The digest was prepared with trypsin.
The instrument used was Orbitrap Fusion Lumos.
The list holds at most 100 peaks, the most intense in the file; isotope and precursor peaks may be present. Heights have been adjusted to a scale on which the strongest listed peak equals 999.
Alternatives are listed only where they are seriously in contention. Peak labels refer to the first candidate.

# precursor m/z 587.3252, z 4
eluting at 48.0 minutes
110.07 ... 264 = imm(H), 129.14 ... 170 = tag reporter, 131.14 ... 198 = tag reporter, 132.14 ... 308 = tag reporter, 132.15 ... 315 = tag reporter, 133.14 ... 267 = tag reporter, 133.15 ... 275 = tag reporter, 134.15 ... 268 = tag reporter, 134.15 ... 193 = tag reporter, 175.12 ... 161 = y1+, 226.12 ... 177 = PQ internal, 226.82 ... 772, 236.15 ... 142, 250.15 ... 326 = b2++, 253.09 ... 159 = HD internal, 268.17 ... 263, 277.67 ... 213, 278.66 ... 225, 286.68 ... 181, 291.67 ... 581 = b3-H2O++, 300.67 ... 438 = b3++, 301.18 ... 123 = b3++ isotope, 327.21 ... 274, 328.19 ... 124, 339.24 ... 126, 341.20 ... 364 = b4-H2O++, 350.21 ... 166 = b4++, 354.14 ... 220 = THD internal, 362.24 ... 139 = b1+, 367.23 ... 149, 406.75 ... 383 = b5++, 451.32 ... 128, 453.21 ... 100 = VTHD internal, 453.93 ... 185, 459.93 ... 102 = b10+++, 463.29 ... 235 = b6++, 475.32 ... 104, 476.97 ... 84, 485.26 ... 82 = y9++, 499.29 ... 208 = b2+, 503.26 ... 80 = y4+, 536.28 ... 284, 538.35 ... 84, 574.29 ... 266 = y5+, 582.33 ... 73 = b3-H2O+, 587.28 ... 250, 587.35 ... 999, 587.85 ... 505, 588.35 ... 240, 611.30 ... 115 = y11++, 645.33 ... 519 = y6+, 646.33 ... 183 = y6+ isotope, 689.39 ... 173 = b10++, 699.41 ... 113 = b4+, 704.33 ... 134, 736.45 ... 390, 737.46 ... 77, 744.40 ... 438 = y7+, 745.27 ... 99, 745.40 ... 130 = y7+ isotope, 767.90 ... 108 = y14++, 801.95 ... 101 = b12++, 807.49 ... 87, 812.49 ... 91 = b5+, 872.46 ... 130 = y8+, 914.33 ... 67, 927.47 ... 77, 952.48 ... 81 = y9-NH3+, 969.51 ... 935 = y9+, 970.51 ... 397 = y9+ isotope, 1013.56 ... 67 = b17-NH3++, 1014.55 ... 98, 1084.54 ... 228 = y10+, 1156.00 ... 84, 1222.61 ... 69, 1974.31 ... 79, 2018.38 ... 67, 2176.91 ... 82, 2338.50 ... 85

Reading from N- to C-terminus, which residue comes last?
R, arginine.

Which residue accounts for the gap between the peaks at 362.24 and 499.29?
The observed gap, 137.05, agrees with the residue mass of histidine (H), 137.06.

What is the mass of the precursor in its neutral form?
That works out to 2345.272 Da: (m/z − 1.00728) × 4.

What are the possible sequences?
1) (+304.21)-GHTVIIVTHDPQVAAQAER [99%]